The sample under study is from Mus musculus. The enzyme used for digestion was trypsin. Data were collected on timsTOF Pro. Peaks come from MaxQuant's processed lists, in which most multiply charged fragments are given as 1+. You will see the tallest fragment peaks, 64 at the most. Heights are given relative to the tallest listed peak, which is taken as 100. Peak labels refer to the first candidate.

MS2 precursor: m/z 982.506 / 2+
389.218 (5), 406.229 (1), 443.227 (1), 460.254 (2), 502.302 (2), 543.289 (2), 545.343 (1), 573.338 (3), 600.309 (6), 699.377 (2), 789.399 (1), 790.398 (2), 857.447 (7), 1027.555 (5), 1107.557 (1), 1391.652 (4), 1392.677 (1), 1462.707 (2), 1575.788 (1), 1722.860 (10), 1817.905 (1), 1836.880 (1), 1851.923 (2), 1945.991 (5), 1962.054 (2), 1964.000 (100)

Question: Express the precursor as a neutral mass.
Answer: The value is 1962.997 Da, the product of (m/z − 1.00728) and 2.

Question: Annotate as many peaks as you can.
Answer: b3+ = 389.218, y4+ = 406.229, internal-QFLA = 460.254, b4+ = 502.302, y5+ = 543.289, a5+ = 545.343, b5+ = 573.338, y6+ = 600.309, y7+ = 699.377, b7+ = 790.398, y9+ = 857.447, y11+ = 1027.555, b10+ = 1107.557, y15+ = 1462.707, y16+ = 1575.788, y17+ = 1722.860, b18+ = 1817.905, precursor+ = 1964.000

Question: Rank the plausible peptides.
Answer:
* LQFLAGC[Carbamidomethyl]FGLGTVGHTGTK - very strong, 99%